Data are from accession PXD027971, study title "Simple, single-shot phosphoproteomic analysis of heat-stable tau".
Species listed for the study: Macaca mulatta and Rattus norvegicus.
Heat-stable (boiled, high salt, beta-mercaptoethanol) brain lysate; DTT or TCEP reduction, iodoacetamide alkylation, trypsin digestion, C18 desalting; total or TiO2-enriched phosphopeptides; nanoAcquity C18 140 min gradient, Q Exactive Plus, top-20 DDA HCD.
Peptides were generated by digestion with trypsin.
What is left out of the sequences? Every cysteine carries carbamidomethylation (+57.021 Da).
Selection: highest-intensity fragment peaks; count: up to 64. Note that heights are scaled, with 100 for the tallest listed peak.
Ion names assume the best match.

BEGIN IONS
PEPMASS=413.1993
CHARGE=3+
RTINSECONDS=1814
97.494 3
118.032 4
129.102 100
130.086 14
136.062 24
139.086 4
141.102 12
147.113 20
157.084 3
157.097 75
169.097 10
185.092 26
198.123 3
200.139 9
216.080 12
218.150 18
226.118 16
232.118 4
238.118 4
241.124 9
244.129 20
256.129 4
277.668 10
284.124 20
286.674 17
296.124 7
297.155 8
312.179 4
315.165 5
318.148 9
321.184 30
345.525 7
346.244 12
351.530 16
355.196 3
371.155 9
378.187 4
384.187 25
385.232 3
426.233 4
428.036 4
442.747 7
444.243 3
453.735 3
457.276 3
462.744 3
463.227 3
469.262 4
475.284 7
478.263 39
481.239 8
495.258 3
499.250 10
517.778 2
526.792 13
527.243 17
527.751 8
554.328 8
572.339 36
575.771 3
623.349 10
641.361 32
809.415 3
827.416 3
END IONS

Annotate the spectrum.
129.102 [y1-H2O], 157.097 [a2], 478.263 [y9-H3PO4++], 572.339 [y5], 641.361 [y6-H3PO4], 321.184 [y6-H3PO4++], 185.092 [b2], 384.187 [y10+++], 284.124 [PAD internal], 147.113 [y1], 244.129 [DK internal], 218.150 [y2], 286.674 [y5++], 130.086 [y1-NH3], 526.792 [y10-H3PO4++], 346.244 [y3], 141.102 [PA-CO internal], 499.250 [b5], 277.668 [y5-H2O++], 169.097 [PA internal], 241.124 [b5-H2O++], 200.139 [y2-H2O], 371.155 [b4], 554.328 [y5-H2O], 481.239 [b5-H2O], 442.747 [y8-H3PO4++], 475.284 [y4], 315.165 [ADK internal], 426.233 [PEKA internal], 256.129 [b3], 238.118 [b3-H2O], 385.232 [y7-H3PO4++], 355.196 [PEK internal], 457.276 [y4-H2O]

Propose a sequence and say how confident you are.
SPADKS[Phospho]PEKAK [99%]